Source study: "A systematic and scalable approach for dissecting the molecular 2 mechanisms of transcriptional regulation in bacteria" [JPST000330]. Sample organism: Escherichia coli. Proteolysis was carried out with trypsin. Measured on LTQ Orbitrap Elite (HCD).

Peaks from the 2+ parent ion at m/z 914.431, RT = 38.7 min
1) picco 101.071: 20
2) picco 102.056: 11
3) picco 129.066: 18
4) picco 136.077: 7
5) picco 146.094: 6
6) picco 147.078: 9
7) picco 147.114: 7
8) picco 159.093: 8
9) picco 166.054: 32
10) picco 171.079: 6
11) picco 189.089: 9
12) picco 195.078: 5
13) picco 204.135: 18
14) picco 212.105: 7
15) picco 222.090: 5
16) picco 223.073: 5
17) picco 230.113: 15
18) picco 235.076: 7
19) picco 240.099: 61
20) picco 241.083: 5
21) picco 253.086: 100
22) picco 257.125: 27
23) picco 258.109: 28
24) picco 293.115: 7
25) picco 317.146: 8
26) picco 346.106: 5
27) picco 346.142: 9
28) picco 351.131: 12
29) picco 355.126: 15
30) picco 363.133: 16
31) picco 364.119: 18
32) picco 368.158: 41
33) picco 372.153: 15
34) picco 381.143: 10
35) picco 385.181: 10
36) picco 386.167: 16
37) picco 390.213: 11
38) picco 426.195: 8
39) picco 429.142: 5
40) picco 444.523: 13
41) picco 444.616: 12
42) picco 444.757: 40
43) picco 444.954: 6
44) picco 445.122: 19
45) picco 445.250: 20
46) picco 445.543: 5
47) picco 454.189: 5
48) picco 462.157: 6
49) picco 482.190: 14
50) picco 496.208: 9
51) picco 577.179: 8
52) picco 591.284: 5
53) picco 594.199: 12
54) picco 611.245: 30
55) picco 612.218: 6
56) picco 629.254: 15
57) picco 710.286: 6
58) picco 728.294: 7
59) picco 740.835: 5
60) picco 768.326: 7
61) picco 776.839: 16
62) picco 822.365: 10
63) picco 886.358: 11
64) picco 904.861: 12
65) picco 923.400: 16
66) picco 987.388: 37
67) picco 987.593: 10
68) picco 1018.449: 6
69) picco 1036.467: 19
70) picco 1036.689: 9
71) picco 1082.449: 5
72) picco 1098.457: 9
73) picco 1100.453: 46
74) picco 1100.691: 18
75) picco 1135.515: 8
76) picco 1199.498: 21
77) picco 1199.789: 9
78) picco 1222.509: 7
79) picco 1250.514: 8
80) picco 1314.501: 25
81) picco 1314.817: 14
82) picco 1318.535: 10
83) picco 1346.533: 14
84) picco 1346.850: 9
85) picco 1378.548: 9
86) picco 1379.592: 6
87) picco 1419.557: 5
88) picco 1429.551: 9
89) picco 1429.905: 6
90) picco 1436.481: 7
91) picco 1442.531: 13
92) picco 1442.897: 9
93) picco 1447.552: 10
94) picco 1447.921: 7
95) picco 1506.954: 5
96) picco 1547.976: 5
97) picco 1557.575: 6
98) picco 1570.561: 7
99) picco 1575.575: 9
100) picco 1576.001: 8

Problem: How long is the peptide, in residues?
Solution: It has 15 residues.

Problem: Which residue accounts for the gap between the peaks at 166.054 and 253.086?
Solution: The residue mass of serine (S) is 87.032, which matches the gap of 87.032.

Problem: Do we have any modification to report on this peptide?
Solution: Yes. Modification(s): oxidation on M15.

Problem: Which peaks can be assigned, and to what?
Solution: 166.054 -> y1 | 253.086 -> y2 | 381.143 -> y3 | 482.190 -> y4 | 258.109 -> b2 | 386.167 -> b3 | 629.254 -> b5 | 189.089 -> y2-CH4SO | 235.076 -> y2-H2O | 317.146 -> y3-CH4SO | 363.133 -> y3-H2O | 364.119 -> y3-NH3 | 240.099 -> b2-H2O | 241.083 -> b2-NH3 | 368.158 -> b3-H2O | 611.245 -> b5-H2O | 102.056 -> a1 | 230.113 -> a2 | 372.153 -> int(QQD) | 385.181 -> int(QQQ) | 101.071 -> immonium Q

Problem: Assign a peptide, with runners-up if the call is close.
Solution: EQQQDVITRTFTQSM(ox), probability 85% / EQQQDVITRFTTQSM(ox), probability 10%

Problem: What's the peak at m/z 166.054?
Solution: m/z 166.054 is due to y1, that is, the last residue (M), charge 1+.